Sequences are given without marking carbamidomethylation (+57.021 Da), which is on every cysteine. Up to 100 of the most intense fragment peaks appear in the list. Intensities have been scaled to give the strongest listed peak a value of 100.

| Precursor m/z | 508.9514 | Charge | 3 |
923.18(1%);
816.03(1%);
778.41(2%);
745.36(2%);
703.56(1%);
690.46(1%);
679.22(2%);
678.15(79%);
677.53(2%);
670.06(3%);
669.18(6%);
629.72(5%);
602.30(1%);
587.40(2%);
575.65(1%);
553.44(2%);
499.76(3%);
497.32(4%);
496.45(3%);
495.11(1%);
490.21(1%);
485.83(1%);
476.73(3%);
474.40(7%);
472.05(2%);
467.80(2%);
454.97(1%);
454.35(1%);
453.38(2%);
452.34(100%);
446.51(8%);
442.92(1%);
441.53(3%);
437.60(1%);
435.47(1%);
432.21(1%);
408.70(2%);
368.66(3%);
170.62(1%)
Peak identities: 474.40: y4; 629.72: y11(2+); 678.15: y12(2+); 452.34: y12(3+)
Plausible peptides: {"GLPVRGQNTKNNAR": "good, 90%"}
PTMs: none
Precursor error: +2.8 ppm
Intensity explained: 72%
Backbone bonds with an ion: 3 of 13
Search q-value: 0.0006
From protein: Small ribosomal subunit protein uS13 (rpsM, A0A2T5IP93)
Position in protein: 94-107
Organism: Trichococcus patagoniensis
Observed mass: 1523.832 Da
Residues whose order the peaks leave open: G1-L2, V4-K10, N11-R14

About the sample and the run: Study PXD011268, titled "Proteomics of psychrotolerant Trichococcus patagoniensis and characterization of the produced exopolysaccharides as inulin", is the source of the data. The sample is from Trichococcus patagoniensis. Recorded for this sample: strain: DSM 18806T; material: cells; treatment: growth at 30 °C; extract: French press lysate, in-gel tryptic digest; fraction: gel slice d. The protein sample was treated with trypsin for digestion. The mass spectrometer used was LTQ Orbitrap, with CID as the fragmentation method. Fragment tolerance: 0.5 m/z.